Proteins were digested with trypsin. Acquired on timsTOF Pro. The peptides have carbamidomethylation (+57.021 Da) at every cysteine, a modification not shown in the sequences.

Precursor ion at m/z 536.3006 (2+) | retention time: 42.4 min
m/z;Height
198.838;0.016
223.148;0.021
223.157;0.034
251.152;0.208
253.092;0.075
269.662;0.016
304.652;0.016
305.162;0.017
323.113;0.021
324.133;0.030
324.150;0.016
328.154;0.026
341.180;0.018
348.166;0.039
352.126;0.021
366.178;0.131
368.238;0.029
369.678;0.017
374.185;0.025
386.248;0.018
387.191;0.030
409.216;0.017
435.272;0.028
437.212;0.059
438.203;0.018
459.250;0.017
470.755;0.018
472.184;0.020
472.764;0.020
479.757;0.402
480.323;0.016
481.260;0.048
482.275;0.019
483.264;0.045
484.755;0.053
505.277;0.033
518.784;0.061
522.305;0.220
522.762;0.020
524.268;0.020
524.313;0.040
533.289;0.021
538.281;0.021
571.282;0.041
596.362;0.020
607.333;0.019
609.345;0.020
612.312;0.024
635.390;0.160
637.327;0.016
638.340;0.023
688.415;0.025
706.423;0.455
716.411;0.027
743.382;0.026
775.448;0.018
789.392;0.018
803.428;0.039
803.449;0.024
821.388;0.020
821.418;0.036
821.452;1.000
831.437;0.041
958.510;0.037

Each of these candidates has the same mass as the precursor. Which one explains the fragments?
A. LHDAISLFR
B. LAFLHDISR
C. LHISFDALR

Option A, LHDAISLFR. b and y ions matched: 11 for A, 2 for B and 4 for C.

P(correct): 0.99
Identified fragments:
y7 821.452
y6 706.423
y8++ 479.757
y4 522.305
b2 251.152
y5 635.390
b3 366.178
internal HD 253.092
b4 437.212
b3-H2O 348.166
y8 958.510
a2 223.157
y4-NH3 505.277
internal HDA 324.133
y3 435.272
y6-H2O 688.415
y7-H2O 803.449
y8-H2O++ 470.755
y2-NH3 305.162
b6 637.327